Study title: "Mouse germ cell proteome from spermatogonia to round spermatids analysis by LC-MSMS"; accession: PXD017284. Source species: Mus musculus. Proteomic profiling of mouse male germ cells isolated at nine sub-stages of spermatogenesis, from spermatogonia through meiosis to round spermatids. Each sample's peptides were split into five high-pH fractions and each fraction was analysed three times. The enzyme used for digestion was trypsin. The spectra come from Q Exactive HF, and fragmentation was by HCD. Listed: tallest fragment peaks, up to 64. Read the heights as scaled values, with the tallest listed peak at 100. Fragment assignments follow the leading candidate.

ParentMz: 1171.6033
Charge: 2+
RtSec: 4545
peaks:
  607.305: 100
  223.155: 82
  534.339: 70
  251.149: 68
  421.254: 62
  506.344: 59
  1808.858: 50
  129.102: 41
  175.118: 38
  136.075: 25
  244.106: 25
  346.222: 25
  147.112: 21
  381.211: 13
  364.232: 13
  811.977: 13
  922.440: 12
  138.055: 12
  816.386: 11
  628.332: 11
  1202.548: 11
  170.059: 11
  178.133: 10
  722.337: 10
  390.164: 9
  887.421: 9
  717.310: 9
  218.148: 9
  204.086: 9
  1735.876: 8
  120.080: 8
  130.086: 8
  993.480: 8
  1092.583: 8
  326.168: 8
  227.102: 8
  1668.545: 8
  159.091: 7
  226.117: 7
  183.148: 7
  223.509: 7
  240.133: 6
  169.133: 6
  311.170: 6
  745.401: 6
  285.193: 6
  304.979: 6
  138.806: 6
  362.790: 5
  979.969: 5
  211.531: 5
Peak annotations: 147.112 = y1; 218.148 = y2; 381.211 = y3; 607.305 = y5; 722.337 = y6; 922.440 = y8; 993.480 = y9; 1808.858 = y16; 251.149 = b2; 364.232 = b3; 421.254 = b4; 534.339 = b5; 1735.876 = b16; 129.102 = y1-H2O; 130.086 = y1-NH3; 346.222 = b3-H2O; 223.155 = a2; 506.344 = a5; 227.102 = PE internal; 311.170 = PVN internal; 326.168 = IDP internal; 390.164 = PEY internal; 136.075 = imm. Y
Best candidate: HILGIPVNYQDVASIDPEYAK
Estimated probability: 0.99
Mods: none; Monoisotopic mass: 2341.1954 Da; Bond coverage: 11 of 20; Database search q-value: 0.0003; From protein: E3 ubiquitin-protein ligase HACE1 (Hace1, Q3U0D9); Position in protein: 669-689; Organism: Mus musculus; Order not shown by the fragments: H1-I2, P6-V12, S14-I15, P17-E18